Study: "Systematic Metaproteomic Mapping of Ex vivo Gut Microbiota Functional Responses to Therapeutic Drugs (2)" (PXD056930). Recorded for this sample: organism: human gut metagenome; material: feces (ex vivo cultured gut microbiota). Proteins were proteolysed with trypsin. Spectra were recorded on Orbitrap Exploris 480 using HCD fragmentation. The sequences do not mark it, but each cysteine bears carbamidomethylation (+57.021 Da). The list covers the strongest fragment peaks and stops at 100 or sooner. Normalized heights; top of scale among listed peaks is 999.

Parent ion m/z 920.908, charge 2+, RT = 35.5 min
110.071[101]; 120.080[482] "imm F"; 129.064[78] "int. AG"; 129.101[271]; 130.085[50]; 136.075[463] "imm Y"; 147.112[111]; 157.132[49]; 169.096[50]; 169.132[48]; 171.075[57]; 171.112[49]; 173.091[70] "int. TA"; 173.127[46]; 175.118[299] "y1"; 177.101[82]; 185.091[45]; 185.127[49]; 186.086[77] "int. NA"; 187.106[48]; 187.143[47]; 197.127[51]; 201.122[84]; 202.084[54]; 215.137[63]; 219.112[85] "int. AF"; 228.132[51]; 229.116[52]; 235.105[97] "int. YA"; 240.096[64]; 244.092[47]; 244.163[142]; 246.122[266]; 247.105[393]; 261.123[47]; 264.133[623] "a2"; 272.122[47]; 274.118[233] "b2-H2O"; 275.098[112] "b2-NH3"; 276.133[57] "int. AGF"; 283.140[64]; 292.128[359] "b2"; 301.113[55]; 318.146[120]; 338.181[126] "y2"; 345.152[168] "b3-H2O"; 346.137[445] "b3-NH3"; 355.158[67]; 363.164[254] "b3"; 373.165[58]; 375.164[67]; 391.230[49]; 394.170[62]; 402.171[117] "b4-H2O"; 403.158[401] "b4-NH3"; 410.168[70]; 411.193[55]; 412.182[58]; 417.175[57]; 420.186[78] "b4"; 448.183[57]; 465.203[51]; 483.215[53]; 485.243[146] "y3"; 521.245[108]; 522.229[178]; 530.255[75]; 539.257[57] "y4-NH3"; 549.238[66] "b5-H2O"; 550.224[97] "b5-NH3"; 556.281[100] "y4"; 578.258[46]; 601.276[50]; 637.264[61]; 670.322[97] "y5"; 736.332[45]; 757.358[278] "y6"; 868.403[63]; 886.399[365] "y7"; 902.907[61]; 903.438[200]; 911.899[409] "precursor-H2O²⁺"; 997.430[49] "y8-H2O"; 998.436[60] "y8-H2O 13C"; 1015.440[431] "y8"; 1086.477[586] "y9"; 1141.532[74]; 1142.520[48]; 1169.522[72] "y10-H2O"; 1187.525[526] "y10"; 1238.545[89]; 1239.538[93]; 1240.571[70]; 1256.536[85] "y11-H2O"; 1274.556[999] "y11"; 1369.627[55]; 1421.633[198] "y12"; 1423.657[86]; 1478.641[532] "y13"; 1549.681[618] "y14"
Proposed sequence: QYAGFSTAEESNAFYR - very strong, 99%
PTMs: none
Chemical formula: C82H113N21O28
Monoisotopic mass: 1839.8064 Da
Share of listed intensity explained: 68%
Bond coverage: 14 of 15
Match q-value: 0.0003
Stretches of unproven order: Q1-Y2